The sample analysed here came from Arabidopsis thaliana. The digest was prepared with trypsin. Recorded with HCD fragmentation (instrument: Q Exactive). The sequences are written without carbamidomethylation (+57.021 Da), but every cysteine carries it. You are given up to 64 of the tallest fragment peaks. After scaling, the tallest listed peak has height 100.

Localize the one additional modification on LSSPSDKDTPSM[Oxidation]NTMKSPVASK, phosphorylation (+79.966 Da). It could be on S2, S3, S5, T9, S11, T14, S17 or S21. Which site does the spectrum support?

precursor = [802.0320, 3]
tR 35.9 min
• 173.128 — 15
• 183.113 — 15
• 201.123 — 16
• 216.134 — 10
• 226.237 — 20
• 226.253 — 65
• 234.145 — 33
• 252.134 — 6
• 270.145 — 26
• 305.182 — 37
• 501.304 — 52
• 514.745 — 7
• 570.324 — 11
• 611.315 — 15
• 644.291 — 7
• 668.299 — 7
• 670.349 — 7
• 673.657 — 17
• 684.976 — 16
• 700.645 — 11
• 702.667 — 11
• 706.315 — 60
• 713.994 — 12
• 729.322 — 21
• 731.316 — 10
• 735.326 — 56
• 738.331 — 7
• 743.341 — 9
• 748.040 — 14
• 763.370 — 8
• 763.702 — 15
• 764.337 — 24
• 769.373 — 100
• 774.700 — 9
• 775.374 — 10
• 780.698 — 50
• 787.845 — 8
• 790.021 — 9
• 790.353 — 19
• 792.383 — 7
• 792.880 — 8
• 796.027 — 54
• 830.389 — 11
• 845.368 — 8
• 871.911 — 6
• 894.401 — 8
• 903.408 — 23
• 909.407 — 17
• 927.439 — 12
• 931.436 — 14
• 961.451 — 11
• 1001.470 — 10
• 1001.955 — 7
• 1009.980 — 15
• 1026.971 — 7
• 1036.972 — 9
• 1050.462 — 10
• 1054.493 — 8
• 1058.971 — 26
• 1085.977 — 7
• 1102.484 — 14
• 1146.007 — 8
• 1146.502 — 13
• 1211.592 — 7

S17 accounts for y6 at 668.299 and y8 at 927.439, which T14 cannot do. The fragment evidence, y2 at 234.145, y3 at 305.182 and y5 at 501.304, agrees with S17 but not with S21. A modification at S17 accounts for y6 at 668.299 and y8 at 927.439, whereas one at S11 does not. LSSPSDKDTPSM[Oxidation]NTMKS[Phospho]PVASK, with S17 as the site.

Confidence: 0.90
Not ruled out: LSSPSDKDTPSMNTM[Oxidation]KS[Phospho]PVASK (prob. 0.10)
Interpreted peaks (best match): 769.37 precursor-H3PO4 3+; 706.32 y19 3+; 735.33 y20 3+; 796.03 precursor-H2O 3+; 501.30 y5; 780.70 precursor-CH4SO 3+; 305.18 y3; 234.15 y2; 270.15 b3-H2O; 1058.97 y19 2+; 764.34 y21 3+; 903.41 b17-H3PO4 2+; 909.41 y16 2+; 201.12 b2; 173.13 a2; 183.11 b2-H2O; 1009.98 y19-H3PO4 2+; 1102.48 y20 2+; 931.44 b9; 1146.50 y21 2+ iso1; 927.44 y8; 961.45 y18-H3PO4 2+; 570.32 y6-H3PO4; 830.39 b8; 1050.46 b19 2+; 1001.47 b19-H3PO4 2+; 216.13 y2-H2O; 1036.97 b20-H3PO4 2+; 845.37 y15 2+; 1146.01 y21 2+; 787.85 y14 2+; 1085.98 b20 2+; 668.30 y6; 644.29 internal PSDKDT; 1026.97 y19-CH4SO 2+; 514.75 b10 2+